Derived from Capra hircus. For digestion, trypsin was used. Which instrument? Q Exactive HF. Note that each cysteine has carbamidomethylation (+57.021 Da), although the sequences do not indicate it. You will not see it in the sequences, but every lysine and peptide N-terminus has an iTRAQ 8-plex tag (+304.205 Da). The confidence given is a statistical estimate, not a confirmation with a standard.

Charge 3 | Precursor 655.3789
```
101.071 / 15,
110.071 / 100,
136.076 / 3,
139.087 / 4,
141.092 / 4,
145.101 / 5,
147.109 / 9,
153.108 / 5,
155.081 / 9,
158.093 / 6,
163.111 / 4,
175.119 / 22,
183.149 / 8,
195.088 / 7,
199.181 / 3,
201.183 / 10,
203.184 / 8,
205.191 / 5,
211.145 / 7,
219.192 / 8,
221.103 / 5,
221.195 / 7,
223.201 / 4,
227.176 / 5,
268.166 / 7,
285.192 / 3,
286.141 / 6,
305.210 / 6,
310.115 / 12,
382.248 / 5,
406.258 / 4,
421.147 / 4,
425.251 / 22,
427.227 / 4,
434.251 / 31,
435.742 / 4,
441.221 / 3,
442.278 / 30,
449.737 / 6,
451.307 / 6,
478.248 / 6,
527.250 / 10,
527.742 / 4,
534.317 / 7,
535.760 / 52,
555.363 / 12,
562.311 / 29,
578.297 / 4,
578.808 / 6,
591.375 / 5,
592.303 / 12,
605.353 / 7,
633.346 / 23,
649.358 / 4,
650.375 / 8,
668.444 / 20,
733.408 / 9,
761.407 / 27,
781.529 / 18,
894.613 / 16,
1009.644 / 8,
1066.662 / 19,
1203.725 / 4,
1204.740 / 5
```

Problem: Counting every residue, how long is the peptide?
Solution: It contains 15 residues.

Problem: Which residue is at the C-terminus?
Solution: Residue: arginine (R).

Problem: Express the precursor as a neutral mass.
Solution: By the relation M = (m/z − 1.00728) × 3, M is 1963.115 Da.

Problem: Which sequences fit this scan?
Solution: EQAQHGDLLLLPGLR (firm)

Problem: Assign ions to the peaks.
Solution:
imm Q: 101.071
imm H: 110.071
PG internal: 155.081
y1-NH3: 158.093
y1: 175.119
LP-CO internal: 183.149
HG internal: 195.088
LL-CO internal: 199.181
LP internal: 211.145
LL internal: 227.176
LPG internal: 268.166
GDL internal: 286.141
cleaved tag: 305.210
HGD internal: 310.115
a1: 406.258
y4-NH3: 425.251
b1: 434.251
b5-NH3 2+: 441.221
y4: 442.278
b5 2+: 449.737
b6 2+: 478.248
b7-NH3 2+: 527.250
a2: 534.317
b7 2+: 535.760
y5: 555.363
b2: 562.311
b8 2+: 592.303
a3: 605.353
b3: 633.346
y6: 668.444
a4: 733.408
b4: 761.407
y7: 781.529
y8: 894.613
y9: 1009.644
y10: 1066.662
y11: 1203.725

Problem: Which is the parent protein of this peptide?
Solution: Hexosyltransferase (B3GALT6, A0A452E3Y3), residues 112 to 126.